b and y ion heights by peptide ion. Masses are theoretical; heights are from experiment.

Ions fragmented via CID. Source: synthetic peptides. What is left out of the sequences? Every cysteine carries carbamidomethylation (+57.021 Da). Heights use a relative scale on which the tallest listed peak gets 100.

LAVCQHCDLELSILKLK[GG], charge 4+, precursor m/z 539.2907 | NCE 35
185.128 ... 8 "b2"
243.506 ... 1 "y5(3+)"
261.156 ... 7 "y1"
284.197 ... 2 "b3"
308.213 ... 6 "y4(2+)"
364.755 ... 11 "y5(2+)"
374.240 ... 8 "y2"
408.271 ... 6 "y6(2+)"
444.228 ... 1 "b4"
464.813 ... 8 "y7(2+)"
482.606 ... 3 "y11(3+)"
492.705 ... 13 "b8(2+)"
502.335 ... 36 "y3"
528.292 ... 7 "y12(3+)"
529.334 ... 1 "y8(2+)"
549.247 ... 2 "b9(2+)"
570.978 ... 2 "y13(3+)"
572.286 ... 2 "b5"
585.876 ... 3 "y9(2+)"
594.308 ... 1 "b15(3+)"
613.768 ... 28 "b10(2+)"
615.419 ... 74 "y4"
624.322 ... 8 "y14(3+)"
632.002 ... 1 "b16(3+)"
643.390 ... 4 "y10(2+)"
657.345 ... 30 "y15(3+)"
670.310 ... 25 "b11(2+)"
681.024 ... 100 "y16(3+)"
709.345 ... 1 "b6"
713.826 ... 14 "b12(2+)"
723.405 ... 2 "y11(2+)"
728.503 ... 15 "y5"
770.368 ... 5 "b13(2+)"
791.935 ... 1 "y12(2+)"
815.535 ... 11 "y6"
826.910 ... 2 "b14(2+)"
855.964 ... 3 "y13(2+)"
928.619 ... 3 "y7"
1226.529 ... 1 "b10"

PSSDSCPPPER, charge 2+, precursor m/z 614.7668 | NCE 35
185.092 ... 1 "b2"
272.124 ... 2 "b3"
298.164 ... 1 "y5(2+)"
387.151 ... 24 "b4"
401.214 ... 5 "y3"
421.695 ... 2 "y7(2+)"
474.183 ... 6 "b5"
479.208 ... 1 "y8(2+)"
498.267 ... 14 "y4"
522.724 ... 2 "y9(2+)"
566.240 ... 11 "y10(2+)"
595.320 ... 100 "y5"
634.214 ... 16 "b6"
731.266 ... 4 "b7"
755.350 ... 15 "y6"
828.319 ... 3 "b8"
842.383 ... 20 "y7"
957.409 ... 5 "y8"
1044.442 ... 12 "y9"
1054.415 ... 3 "b10"
1131.474 ... 5 "y10"

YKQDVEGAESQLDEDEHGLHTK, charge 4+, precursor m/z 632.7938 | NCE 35
248.160 ... 1 "y2"
274.480 ... 2 "y7(3+)"
292.166 ... 3 "b2"
317.663 ... 5 "b5(2+)"
346.696 ... 1 "y6(2+)"
382.185 ... 12 "b6(2+)"
385.219 ... 2 "y3"
394.179 ... 1 "y10(3+)"
410.695 ... 5 "b7(2+)"
411.217 ... 2 "y7(2+)"
420.224 ... 2 "b3"
431.874 ... 10 "y11(3+)"
446.214 ... 8 "b8(2+)"
468.730 ... 7 "y8(2+)"
474.560 ... 6 "y12(3+)"
498.303 ... 2 "y4"
503.571 ... 17 "y13(3+)"
510.735 ... 20 "b9(2+)"
533.252 ... 9 "y9(2+)"
535.251 ... 14 "b4"
546.585 ... 11 "y14(3+)"
554.251 ... 9 "b10(2+)"
555.325 ... 7 "y5"
570.264 ... 6 "y15(3+)"
589.271 ... 25 "y16(3+)"
590.765 ... 51 "y10(2+)"
618.281 ... 16 "b11(2+)"
647.307 ... 60 "y11(2+)"
658.617 ... 2 "b17(3+)"
665.308 ... 3 "y18(3+)"
674.823 ... 9 "b12(2+)"
677.624 ... 2 "b18(3+)"
692.384 ... 4 "y6"
703.650 ... 8 "y19(3+)"
711.336 ... 30 "y12(2+)"
715.319 ... 1 "b19(3+)"
732.336 ... 5 "b13(2+)"
746.337 ... 13 "y20(3+)"
754.852 ... 100 "y13(2+)"
761.005 ... 3 "b20(3+)"
763.362 ... 18 "b6"
789.035 ... 3 "y21(3+)"
794.688 ... 3 "b21(3+)"
796.857 ... 2 "b14(2+)"
819.374 ... 58 "y14(2+)"
820.384 ... 7 "b7"
821.426 ... 3 "y7"
854.892 ... 10 "y15(2+)"
883.403 ... 58 "y16(2+)"
891.421 ... 12 "b8"
947.924 ... 19 "y17(2+)"
1020.463 ... 9 "b9"
1065.496 ... 1 "y9"
1107.495 ... 2 "b10"

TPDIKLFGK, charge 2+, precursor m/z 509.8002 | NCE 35
199.108 ... 10 "b2"
204.134 ... 22 "y2"
296.694 ... 12 "y5(2+)"
314.135 ... 41 "b3"
351.203 ... 10 "y3"
353.237 ... 17 "y6(2+)"
408.237 ... 5 "b7(2+)"
410.750 ... 61 "y7(2+)"
427.219 ... 12 "b4"
436.747 ... 5 "b8(2+)"
459.276 ... 100 "y8(2+)"
464.287 ... 17 "y4"
555.314 ... 5 "b5"
592.382 ... 34 "y5"
668.398 ... 5 "b6"
705.466 ... 61 "y6"
815.466 ... 10 "b7"
820.493 ... 41 "y7"
872.488 ... 10 "b8"
917.545 ... 5 "y8"

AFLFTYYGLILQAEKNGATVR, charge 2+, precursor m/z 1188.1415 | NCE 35
375.235 ... 2 "y3"
446.272 ... 4 "y4"
479.265 ... 3 "b4"
503.294 ... 16 "y5"
580.313 ... 6 "b5"
593.831 ... 4 "y11(2+)"
617.337 ... 18 "y6"
650.373 ... 3 "y12(2+)"
706.915 ... 2 "y13(2+)"
735.425 ... 6 "y14(2+)"
743.376 ... 5 "b6"
745.432 ... 47 "y7"
816.957 ... 10 "y15(2+)"
874.474 ... 33 "y8"
879.977 ... 3 "b15(2+)"
898.489 ... 18 "y16(2+)"
906.440 ... 6 "b7"
936.998 ... 1 "b16(2+)"
945.511 ... 76 "y9"
949.013 ... 27 "y17(2+)"
963.461 ... 8 "b8"
965.509 ... 2 "b17(2+)"
1001.028 ... 6 "b18(2+)"
1022.547 ... 22 "y18(2+)"
1073.570 ... 73 "y10"
1076.545 ... 21 "b9"
1079.089 ... 27 "y19(2+)"
1101.086 ... 4 "b20(2+)"
1152.623 ... 15 "y20(2+)"
1189.629 ... 3 "b10"
1299.738 ... 77 "y12"
1302.713 ... 9 "b11"
1412.822 ... 27 "y13"
1430.772 ... 5 "b12"
1469.844 ... 100 "y14"
1501.809 ... 5 "b13"
1630.852 ... 2 "b14"
1632.907 ... 53 "y15"
1758.947 ... 3 "b15"
1795.970 ... 21 "y16"
1872.990 ... 7 "b16"
1897.018 ... 13 "y17"
1930.011 ... 2 "b17"

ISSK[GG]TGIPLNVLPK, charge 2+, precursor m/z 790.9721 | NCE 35
244.166 ... 8 "y2"
357.250 ... 7 "y3"
456.318 ... 2 "y4"
530.293 ... 7 "b4"
563.317 ... 1 "b10(2+)"
570.361 ... 4 "y5"
612.851 ... 6 "b11(2+)"
631.341 ... 14 "b5"
647.398 ... 9 "y11(2+)"
669.393 ... 2 "b12(2+)"
683.445 ... 3 "y6"
688.362 ... 9 "b6"
690.914 ... 25 "y12(2+)"
717.919 ... 5 "b13(2+)"
734.430 ... 28 "y13(2+)"
780.498 ... 100 "y7"
801.446 ... 28 "b7"
893.582 ... 8 "y8"
898.499 ... 1 "b8"
950.603 ... 35 "y9"
1011.583 ... 4 "b9"
1051.651 ... 31 "y10"
1125.626 ... 2 "b10"
1224.695 ... 11 "b11"
1337.779 ... 20 "b12"

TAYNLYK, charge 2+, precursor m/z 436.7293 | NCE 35
147.113 ... 3 "y1"
173.092 ... 25 "b2"
310.176 ... 4 "y2"
336.155 ... 2 "b3"
350.687 ... 2 "y5(2+)"
386.205 ... 1 "y6(2+)"
423.260 ... 1 "y3"
537.303 ... 7 "y4"
563.282 ... 2 "b5"
700.366 ... 100 "y5"
726.346 ... 3 "b6"
771.404 ... 4 "y6"

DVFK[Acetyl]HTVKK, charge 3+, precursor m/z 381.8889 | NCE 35
187.642 ... 1 "y3(2+)"
215.103 ... 9 "b2"
306.695 ... 1 "y5(2+)"
362.171 ... 1 "b3"
391.748 ... 5 "y6(2+)"
465.282 ... 100 "y7(2+)"
514.816 ... 1 "y8(2+)"

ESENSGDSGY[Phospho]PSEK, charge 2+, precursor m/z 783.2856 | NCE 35
424.165 ... 4 "y7(2+)"
460.240 ... 100 "y4"
547.199 ... 3 "b5"
610.727 ... 7 "y11(2+)"
675.248 ... 5 "y12(2+)"
703.270 ... 10 "y5"
719.248 ... 9 "b7"
760.291 ... 50 "y6"
847.323 ... 23 "y7"
863.301 ... 3 "b9"
962.350 ... 12 "y8"
1019.372 ... 16 "y9"
1106.331 ... 49 "b10"
1203.384 ... 1 "b11"
1220.447 ... 3 "y11"
1419.458 ... 4 "b13"

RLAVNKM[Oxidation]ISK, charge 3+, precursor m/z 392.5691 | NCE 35
147.113 ... 20 "y1"
234.145 ... 20 "y2"
311.683 ... 13 "y5(2+)"
341.230 ... 67 "b3"
347.229 ... 27 "y3"
368.705 ... 27 "y6(2+)"
440.298 ... 100 "b4"
471.781 ... 20 "b8(2+)"
494.264 ... 53 "y4"
515.297 ... 40 "b9(2+)"
554.341 ... 40 "b5"
622.359 ... 13 "y5"
682.436 ... 27 "b6"
736.402 ... 7 "y6"

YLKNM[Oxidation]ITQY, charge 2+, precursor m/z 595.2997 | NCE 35
182.081 ... 6 "y1"
277.155 ... 24 "b2"
310.140 ... 23 "y2"
333.668 ... 2 "b5(2+)"
390.210 ... 2 "b6(2+)"
405.250 ... 12 "b3"
411.187 ... 40 "y3"
440.733 ... 9 "b7(2+)"
457.226 ... 2 "y7(2+)"
504.763 ... 72 "b8(2+)"
513.768 ... 10 "y8(2+)"
519.293 ... 9 "b4"
524.271 ... 13 "y4"
666.328 ... 19 "b5"
671.307 ... 3 "y5"
779.412 ... 83 "b6"
785.350 ... 31 "y6"
880.460 ... 70 "b7"
913.445 ... 100 "y7"
1008.518 ... 20 "b8"
1026.529 ... 5 "y8"

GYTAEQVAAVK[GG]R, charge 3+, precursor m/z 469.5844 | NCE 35
175.119 ... 7 "y1"
221.092 ... 13 "b2"
258.666 ... 9 "y3(2+)"
294.185 ... 24 "y4(2+)"
322.140 ... 8 "b3"
329.703 ... 29 "y5(2+)"
379.238 ... 9 "y6(2+)"
393.177 ... 9 "b4"
417.257 ... 28 "y2"
443.267 ... 3 "y7(2+)"
507.788 ... 11 "y8(2+)"
516.325 ... 30 "y3"
543.307 ... 23 "y9(2+)"
587.362 ... 57 "y4"
593.831 ... 100 "y10(2+)"
658.399 ... 20 "y5"
749.346 ... 2 "b7"
757.468 ... 1 "y6"
820.384 ... 2 "b8"

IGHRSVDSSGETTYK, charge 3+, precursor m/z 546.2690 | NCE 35
171.113 ... 2 "b2"
276.156 ... 2 "b5(2+)"
308.172 ... 5 "b3"
310.176 ... 5 "y2"
325.690 ... 20 "b6(2+)"
383.204 ... 73 "b7(2+)"
393.187 ... 3 "y7(2+)"
411.224 ... 5 "y3"
426.720 ... 31 "b8(2+)"
436.703 ... 5 "y8(2+)"
464.273 ... 3 "b4"
470.236 ... 27 "b9(2+)"
494.217 ... 2 "y9(2+)"
498.746 ... 11 "b10(2+)"
512.271 ... 20 "y4"
563.268 ... 9 "b11(2+)"
613.792 ... 3 "b12(2+)"
641.314 ... 9 "y5"
650.373 ... 9 "b6"
664.315 ... 8 "b13(2+)"
665.318 ... 28 "y12(2+)"
698.336 ... 50 "y6"
733.847 ... 47 "y13(2+)"
745.847 ... 6 "b14(2+)"
762.358 ... 100 "y14(2+)"
765.400 ... 14 "b7"
785.368 ... 27 "y7"
852.432 ... 2 "b8"
872.400 ... 44 "y8"
987.427 ... 17 "y9"